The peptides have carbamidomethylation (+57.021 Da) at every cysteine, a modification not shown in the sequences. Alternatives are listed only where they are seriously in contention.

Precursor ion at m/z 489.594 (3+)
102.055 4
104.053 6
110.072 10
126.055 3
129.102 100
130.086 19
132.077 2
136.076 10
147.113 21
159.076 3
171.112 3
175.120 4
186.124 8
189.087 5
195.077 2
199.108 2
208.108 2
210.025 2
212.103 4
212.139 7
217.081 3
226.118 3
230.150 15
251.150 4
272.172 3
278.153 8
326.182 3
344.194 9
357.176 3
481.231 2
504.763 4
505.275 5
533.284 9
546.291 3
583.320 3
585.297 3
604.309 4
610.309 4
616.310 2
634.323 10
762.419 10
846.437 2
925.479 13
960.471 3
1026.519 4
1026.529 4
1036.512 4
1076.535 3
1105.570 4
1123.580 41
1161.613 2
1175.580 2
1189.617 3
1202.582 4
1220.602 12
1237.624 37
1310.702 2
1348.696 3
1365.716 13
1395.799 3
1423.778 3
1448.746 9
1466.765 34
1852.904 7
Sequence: TKNPTYKENLMK, probability 0.99
Theoretical neutral mass: 1465.7599 Da; Backbone bonds with an ion: 11 of 11; Protein: Palmitoyl-protein thioesterase 1 (NEMVEDRAFT_v1g187212, A7S9F2); Protein positions: 170-181; Precursor neutral mass: 1465.760 Da
Identified fragments: 129.10 [y_1-H2O]; 1123.58 [y_9]; 1237.62 [y_10]; 1466.77 [precursor]; 147.11 [y_1]; 130.09 [y_1-NH3]; 230.15 [b_2]; 1365.72 [y_11]; 925.48 [y_7]; 1220.60 [y_10-NH3]; 762.42 [y_6]; 136.08 [immonium Y]; 634.32 [y_5]; 344.19 [b_3]; 278.15 [y_2]; 212.14 [b_2-H2O]; 104.05 [immonium M]; 505.28 [y_4]; 102.06 [immonium E]; 1026.53 [y_8]; 1105.57 [y_9-H2O]; 212.10 [int NP]; 504.76 [y_8-H2O(2+)]; 610.31 [y_10-H2O(2+)]; 1348.70 [y_11-NH3]; 1076.54 [b_9]; 1189.62 [b_10]; 326.18 [b_3-H2O]; 357.18 [int ENL]; 171.11 [int PT-CO]; 616.31 [y_5-H2O]; 199.11 [int PT]

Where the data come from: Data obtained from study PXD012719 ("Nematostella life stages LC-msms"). The biological material was derived from Nematostella vectensis. Proteins were proteolysed with trypsin. The mass spectrometer was Q Exactive. Fragment peaks have been charge-reduced to 1+ wherever their charge could be determined.